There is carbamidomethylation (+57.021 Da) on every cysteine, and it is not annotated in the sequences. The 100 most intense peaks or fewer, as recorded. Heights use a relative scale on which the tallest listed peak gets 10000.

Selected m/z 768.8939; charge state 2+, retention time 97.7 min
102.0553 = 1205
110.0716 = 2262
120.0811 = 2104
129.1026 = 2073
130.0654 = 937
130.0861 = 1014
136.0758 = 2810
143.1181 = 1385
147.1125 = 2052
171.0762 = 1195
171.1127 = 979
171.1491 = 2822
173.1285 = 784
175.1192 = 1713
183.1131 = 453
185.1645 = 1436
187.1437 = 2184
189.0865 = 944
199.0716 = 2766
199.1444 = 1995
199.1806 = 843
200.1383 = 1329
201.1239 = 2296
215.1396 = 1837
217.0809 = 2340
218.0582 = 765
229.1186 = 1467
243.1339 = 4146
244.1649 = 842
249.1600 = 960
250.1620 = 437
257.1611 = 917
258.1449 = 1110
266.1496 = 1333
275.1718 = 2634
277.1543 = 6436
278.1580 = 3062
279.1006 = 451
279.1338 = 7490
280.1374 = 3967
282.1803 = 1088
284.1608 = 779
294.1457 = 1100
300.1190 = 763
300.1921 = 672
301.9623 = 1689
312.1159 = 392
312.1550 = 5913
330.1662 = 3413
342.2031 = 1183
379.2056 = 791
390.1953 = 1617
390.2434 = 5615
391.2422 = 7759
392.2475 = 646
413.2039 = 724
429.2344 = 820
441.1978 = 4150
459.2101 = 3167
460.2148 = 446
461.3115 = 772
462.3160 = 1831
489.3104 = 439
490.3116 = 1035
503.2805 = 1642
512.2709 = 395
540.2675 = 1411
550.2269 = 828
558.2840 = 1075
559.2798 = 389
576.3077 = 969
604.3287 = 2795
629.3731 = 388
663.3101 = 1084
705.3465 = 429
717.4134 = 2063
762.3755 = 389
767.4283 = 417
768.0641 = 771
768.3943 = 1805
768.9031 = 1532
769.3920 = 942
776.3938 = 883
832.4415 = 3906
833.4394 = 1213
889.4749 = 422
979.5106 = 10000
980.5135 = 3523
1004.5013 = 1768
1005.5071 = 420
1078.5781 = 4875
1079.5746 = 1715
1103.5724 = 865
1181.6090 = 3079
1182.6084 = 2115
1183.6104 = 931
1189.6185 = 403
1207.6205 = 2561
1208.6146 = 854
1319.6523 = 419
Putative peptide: ESLEVFDLTLDQK, almost certain, 99%
PTMs: none
Elemental formula: C68H109N15O25
Monoisotopic mass: 1535.7719 Da
Intensity explained: 50%
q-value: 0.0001
Observed mass: 1535.773 Da
Residues the ladder does not order: E1-S2
Interpreted peaks:
102.0553,a(1)+
120.0811,imm(F)
129.1026,y(1)-H2O+
130.0861,y(1)-NH3+
147.1125,y(1)+
173.1285,internal SL-CO
183.1131,internal SL-H2O
187.1437,internal LT-CO
189.0865,a(2)+
199.0716,b(2)-H2O+
201.1239,internal SL
215.1396,internal LT
217.0809,b(2)+
229.1186,internal EV
243.1339,internal LE
257.1611,y(2)-H2O+
258.1449,y(2)-NH3+
275.1718,y(2)+
312.1550,b(3)-H2O+
330.1662,b(3)+
342.2031,internal LEV
390.1953,y(3)+
429.2344,internal SLEV
441.1978,b(4)-H2O+
459.2101,b(4)+
460.2148,b(4)+ M+1
503.2805,y(4)+
540.2675,b(5)-H2O+
558.2840,b(5)+
604.3287,y(5)+
705.3465,b(6)+
717.4134,y(6)+
832.4415,y(7)+
833.4394,y(7)+ M+1
979.5106,y(8)+
980.5135,y(8)+ M+1
1078.5781,y(9)+
1079.5746,y(9)+ M+1
1189.6185,y(10)-H2O+
1207.6205,y(10)+
1208.6146,y(10)+ M+1

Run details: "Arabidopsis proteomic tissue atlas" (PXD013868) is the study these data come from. The sample analysed here came from Arabidopsis thaliana. Sample conditions: strain: Columbia-0; genotype: wild type. Digestion enzyme: trypsin. MS instrument: Q Exactive HF | fragmentation: HCD.